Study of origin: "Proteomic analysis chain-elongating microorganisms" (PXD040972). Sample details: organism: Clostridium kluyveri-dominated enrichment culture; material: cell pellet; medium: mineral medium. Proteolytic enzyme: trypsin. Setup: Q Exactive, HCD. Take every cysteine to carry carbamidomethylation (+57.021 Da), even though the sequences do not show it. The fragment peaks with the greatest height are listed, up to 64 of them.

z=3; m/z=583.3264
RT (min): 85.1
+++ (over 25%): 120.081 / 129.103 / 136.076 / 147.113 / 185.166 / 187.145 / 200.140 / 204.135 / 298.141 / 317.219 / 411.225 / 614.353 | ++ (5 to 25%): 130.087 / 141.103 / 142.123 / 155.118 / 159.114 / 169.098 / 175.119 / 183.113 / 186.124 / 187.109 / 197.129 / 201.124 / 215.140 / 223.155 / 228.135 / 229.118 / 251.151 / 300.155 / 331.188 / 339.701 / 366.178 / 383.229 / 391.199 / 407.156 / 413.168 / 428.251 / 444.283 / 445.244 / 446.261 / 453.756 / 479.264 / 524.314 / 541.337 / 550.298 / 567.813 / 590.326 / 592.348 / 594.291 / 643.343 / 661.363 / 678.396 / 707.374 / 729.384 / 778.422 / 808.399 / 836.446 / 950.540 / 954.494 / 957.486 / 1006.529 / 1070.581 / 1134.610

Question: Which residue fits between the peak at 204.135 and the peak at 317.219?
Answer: Gap 113.084: leucine or isoleucine (L/I), residue mass 113.084.

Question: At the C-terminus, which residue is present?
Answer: The residue is lysine (K).

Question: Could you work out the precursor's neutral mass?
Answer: Using (m/z − 1.00728) × 3, the mass is 1746.957 Da.

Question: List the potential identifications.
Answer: KADIIHIDIDPAEIGK (confidence 99%)

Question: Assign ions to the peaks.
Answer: 129.10 [y1-H2O] | 614.35 [y6] | 204.14 [y2] | 200.14 [b2] | 317.22 [y3] | 298.14 [b3-NH3] | 147.11 [y1] | 411.23 [b4-NH3] | 130.09 [y1-NH3] | 678.40 [b6] | 169.10 [internal PA] | 141.10 [internal PA-CO] | 957.49 [y9] | 186.12 [y2-H2O] | 541.34 [b5] | 183.11 [b2-NH3] | 453.76 [b8++] | 251.15 [internal IH] | 339.70 [b6++] | 201.12 [internal DI-CO] | 428.25 [b4] | 300.16 [internal ADI] | 413.17 [internal DPAE] | 223.16 [internal IH-CO] | 479.26 [internal DIIH] | 446.26 [y4] | 1134.61 [b10] | 229.12 [internal DI] | 643.34 [b12-NH3++] | 445.24 [b8-NH3++] | 331.19 [b6-NH3++] | 1070.58 [y10] | 729.38 [y7] | 707.37 [b13-H2O++] | 567.81 [b10++] | 366.18 [internal HID] | 187.11 [y2-NH3] | 524.31 [b5-NH3] | 661.36 [b6-NH3] | 159.11 [y3++]

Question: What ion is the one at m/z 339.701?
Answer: At m/z 339.701: b6++, corresponding to the first 6 residues (KADIIH), charge 2+.

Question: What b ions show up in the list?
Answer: b2, b4, b5, b6, b8 and b10.